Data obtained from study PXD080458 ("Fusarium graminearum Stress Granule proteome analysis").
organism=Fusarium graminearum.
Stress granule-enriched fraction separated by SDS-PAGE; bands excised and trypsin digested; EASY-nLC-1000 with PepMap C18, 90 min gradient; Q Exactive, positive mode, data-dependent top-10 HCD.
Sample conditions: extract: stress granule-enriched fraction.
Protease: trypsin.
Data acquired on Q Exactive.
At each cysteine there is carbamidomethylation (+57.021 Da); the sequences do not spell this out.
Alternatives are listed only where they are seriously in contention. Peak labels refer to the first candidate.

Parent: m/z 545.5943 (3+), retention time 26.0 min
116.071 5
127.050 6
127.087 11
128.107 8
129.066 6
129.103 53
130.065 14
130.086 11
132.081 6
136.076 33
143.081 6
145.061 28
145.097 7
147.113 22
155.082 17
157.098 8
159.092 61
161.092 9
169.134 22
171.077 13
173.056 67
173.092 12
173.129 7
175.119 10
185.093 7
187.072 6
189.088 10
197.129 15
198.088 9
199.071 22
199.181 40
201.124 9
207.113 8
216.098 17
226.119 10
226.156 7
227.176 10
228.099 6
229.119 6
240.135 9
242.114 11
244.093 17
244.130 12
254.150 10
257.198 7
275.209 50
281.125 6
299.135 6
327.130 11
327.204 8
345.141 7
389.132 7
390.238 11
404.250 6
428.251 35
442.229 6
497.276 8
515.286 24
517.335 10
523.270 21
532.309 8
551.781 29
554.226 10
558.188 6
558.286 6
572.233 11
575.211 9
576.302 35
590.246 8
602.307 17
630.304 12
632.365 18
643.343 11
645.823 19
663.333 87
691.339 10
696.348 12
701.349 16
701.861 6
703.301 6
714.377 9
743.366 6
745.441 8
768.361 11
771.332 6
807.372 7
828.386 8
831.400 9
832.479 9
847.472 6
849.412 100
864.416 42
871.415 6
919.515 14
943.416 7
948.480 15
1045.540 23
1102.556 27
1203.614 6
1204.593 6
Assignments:
m/z 147.113: y1
m/z 275.209: y2
m/z 390.238: y3
m/z 576.302: y5
m/z 663.333: y6
m/z 849.412: y7
m/z 948.480: y8
m/z 1045.540: y9
m/z 523.270: y9++
m/z 1102.556: y10
m/z 551.781: y10++
m/z 1203.614: y11
m/z 602.307: y11++
m/z 645.823: y12++
m/z 696.348: y13++
m/z 173.056: b2
m/z 244.093: b3
m/z 345.141: b4
m/z 590.246: b7
m/z 129.103: y1-H2O
m/z 130.086: y1-NH3
m/z 257.198: y2-H2O
m/z 558.286: y5-H2O
m/z 831.400: y7-H2O
m/z 327.130: b4-H2O
m/z 572.233: b7-H2O
m/z 768.361: b9-H2O
m/z 145.061: a2
m/z 216.098: a3
m/z 127.087: int(GP-CO)
m/z 129.066: int(GA)
m/z 145.097: int(AT-CO)
m/z 155.082: int(GP)
m/z 161.092: int(TS-CO)
m/z 169.134: int(PV-CO)
m/z 171.077: int(TS-H2O)
m/z 173.092: int(AT)
m/z 187.072: int(GE)
m/z 189.088: int(TS)
m/z 197.129: int(PV)
m/z 244.130: int(DK)
m/z 254.150: int(GPV)
m/z 389.132: int(SGED)
m/z 159.092: immonium W
Leading candidate: N(+0.98)GATSTGPVWSGEDKK, near certain, 98%
Elemental formula: C69H107N19O27
Calculated monoisotopic mass: 1633.7584 Da
Error: +1.6 ppm
Intensity explained: 61%
Bonds covered: 13 of 15
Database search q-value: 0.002
Protein match: Superoxide dismutase 1 copper chaperone (FUG_LOCUS133114, A0A4U9F844)
Position in protein: 205-220
Species: Gibberella zeae